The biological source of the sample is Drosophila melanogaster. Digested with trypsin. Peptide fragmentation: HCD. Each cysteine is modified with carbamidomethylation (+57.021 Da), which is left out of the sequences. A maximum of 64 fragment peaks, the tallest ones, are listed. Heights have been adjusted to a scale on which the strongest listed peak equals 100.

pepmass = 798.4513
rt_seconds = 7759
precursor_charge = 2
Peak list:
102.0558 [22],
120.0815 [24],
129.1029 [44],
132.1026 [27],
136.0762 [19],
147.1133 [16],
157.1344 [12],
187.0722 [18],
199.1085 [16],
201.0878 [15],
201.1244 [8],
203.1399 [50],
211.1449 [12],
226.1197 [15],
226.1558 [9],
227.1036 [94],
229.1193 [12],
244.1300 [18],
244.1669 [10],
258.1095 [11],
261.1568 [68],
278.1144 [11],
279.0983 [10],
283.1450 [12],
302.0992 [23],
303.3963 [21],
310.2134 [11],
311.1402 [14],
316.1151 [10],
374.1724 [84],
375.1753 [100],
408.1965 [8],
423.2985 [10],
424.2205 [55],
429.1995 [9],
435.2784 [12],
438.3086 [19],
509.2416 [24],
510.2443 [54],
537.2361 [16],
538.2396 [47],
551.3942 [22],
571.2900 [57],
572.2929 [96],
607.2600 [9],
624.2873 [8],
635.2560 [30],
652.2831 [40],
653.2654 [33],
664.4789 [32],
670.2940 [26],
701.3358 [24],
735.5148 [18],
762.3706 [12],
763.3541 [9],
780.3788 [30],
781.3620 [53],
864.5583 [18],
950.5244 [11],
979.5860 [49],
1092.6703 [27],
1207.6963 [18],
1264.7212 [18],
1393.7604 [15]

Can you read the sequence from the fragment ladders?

Neutral precursor mass: 1594.888 Da, from m/z 798.4513 at charge 2+.

b ions in order from the N-terminus, measured from a proton (1.007):
b2 226.1558: +225.1485 = a gap (could be K + P, in either order)
b4 438.3086: +212.1528 = a gap (could be L/I + V, in either order)
b5 551.3942: +113.0856 = L/I
b6 664.4789: +113.0847 = L/I
b7 735.5148: +71.0359 = A
b8 864.5583: +129.0435 = E
b9 979.5860: +115.0277 = D
b10 1092.6703: +113.0843 = L/I
b11 1207.6963: +115.0260 = D
b12 1264.7212: +57.0249 = G
b13 1393.7604: +129.0392 = E
Last b -> MH+ - H2O (whole peptide): 184.12 = a gap (could be A + L/I, in either order)

What the steps support is <225.1485><212.1528>LLAEDLDGE<184.12>; they leave the rest open. L = Leu or Ile.

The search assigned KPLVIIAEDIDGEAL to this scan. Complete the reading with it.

225.1485 Da is KP, whose residues add up to 225.148.
212.1528 Da is LV, whose residues add up to 212.152.
184.12 Da is AL, whose residues add up to 184.121.
Peptide mass: 1594.882 Da (calculated).

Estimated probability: 99%
Fragment assignments: 102.0558 imm E | 132.1026 y1 | 203.1399 y2 | 226.1558 b2 | 438.3086 b4 | 551.3942 b5 | 664.4789 b6 | 735.5148 b7 | 864.5583 b8 | 979.5860 b9 | 1092.6703 b10 | 1207.6963 b11 | 1264.7212 b12 | 1393.7604 b13